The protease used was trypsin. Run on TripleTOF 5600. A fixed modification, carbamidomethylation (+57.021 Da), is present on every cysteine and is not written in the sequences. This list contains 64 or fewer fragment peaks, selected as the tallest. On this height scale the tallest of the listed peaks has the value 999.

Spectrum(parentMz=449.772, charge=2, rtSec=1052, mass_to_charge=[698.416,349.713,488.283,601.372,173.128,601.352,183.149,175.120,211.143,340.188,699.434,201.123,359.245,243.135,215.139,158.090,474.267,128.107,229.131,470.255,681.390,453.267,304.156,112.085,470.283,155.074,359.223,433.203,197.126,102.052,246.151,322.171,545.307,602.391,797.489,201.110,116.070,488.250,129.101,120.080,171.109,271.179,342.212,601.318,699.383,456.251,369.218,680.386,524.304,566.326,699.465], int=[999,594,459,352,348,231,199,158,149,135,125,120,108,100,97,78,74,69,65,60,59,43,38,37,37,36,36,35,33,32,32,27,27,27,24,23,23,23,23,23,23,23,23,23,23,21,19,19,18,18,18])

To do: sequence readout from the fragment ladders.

Precursor (2+) at m/z 449.772: neutral mass 897.529 Da.

y ions read from the C-terminal end; the starting point is water plus a proton (19.018):
y1 175.120: +156.102 = R
y2 246.151: +71.031 = A
y3 359.245: +113.094 = L/I
y4 488.283: +129.038 = E
y5 601.372: +113.089 = L/I
y6 698.416: +97.044 = P
y7 797.489: +99.073 = V
Step from the final y ion to the whole peptide (MH+): 101.05 = T

The matched peptide reads TVPLELAR and has a calculated mass of 897.528 Da. The steps do not tell L from I, so the letters chosen there are not shown by the ladders.

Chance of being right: 99%
Fragment ions: 698.416 y6, 349.713 y6^2, 488.283 y4, 601.372 y5, 173.128 a2, 183.149 int(PL-CO), 175.120 y1, 211.143 int(PL), 340.188 int(PLE), 201.123 b2, 359.245 y3, 243.135 int(LE), 215.139 int(LE-CO), 158.090 y1-NH3, 229.131 y2-NH3, 681.390 y6-NH3, 453.267 int(PLEL), 112.085 immonium R-NH3, 470.283 y4-H2O, 197.126 int(VP), 102.052 immonium E, 246.151 y2, 322.171 int(PLE-H2O), 797.489 y7, 342.212 y3-NH3, 524.304 int(PLELA)